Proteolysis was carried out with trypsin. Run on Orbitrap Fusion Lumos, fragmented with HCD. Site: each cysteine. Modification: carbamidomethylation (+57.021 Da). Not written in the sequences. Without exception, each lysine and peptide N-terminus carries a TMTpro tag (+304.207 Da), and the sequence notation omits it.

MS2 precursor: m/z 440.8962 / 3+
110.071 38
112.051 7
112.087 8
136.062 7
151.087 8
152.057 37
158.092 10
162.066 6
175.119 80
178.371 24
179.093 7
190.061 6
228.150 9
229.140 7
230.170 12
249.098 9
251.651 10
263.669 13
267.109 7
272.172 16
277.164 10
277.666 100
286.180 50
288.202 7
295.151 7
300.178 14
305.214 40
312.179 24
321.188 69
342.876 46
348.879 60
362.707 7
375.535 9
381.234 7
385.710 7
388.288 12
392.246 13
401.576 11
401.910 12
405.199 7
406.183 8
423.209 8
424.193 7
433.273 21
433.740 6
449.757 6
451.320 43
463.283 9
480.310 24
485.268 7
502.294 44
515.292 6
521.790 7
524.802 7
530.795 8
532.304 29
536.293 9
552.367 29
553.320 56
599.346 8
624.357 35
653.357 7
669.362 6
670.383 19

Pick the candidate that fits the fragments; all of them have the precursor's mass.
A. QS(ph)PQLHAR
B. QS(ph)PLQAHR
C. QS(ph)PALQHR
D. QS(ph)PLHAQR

C = QS(ph)PALQHR. Count the b and y ions that match: 3 for A, 4 for B, 6 for C and 3 for D.

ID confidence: 0.99
Annotation:
| m/z | ion |
|---|---|
| 110.071 | imm. H |
| 112.087 | imm. R-NH3 |
| 158.092 | y1-NH3 |
| 175.119 | y1 |
| 277.164 | y4²⁺ |
| 295.151 | y2-NH3 |
| 305.214 | whole tag |
| 312.179 | y2 |
| 423.209 | y3-NH3 |
| 433.273 | b1 |
| 502.294 | b2-H3PO4 |
| 524.802 | b7-H3PO4²⁺ |
| 536.293 | y4-NH3 |
| 553.320 | y4 |
| 599.346 | b3-H3PO4 |
| 624.357 | y5 |
| 670.383 | b4-H3PO4 |